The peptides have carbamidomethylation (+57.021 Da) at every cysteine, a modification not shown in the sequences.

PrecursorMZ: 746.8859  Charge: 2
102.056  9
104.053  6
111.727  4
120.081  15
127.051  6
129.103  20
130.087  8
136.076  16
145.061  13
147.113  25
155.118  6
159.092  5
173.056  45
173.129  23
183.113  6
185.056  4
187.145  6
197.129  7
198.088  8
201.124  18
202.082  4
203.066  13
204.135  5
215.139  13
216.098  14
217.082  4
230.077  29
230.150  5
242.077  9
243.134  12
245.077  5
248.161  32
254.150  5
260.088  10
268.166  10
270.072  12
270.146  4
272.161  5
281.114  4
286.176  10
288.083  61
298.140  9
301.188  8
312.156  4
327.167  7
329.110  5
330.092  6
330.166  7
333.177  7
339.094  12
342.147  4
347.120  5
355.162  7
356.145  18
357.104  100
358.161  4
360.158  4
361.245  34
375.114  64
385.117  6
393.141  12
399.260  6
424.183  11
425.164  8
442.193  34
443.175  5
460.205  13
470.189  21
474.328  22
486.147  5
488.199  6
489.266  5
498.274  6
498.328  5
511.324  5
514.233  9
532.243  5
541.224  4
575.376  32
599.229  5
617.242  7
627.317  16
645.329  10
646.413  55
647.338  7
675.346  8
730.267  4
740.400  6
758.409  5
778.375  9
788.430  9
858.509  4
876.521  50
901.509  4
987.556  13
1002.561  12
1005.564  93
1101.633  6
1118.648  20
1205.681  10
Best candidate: unassigned

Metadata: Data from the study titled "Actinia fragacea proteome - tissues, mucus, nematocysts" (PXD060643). The origin of the sample is Actinia fragacea. Sample conditions: extract: SDT buffer protein extract, trypsin digest. Proteolytic enzyme: trypsin. MS/MS on Q Exactive HF, fragmentation by HCD.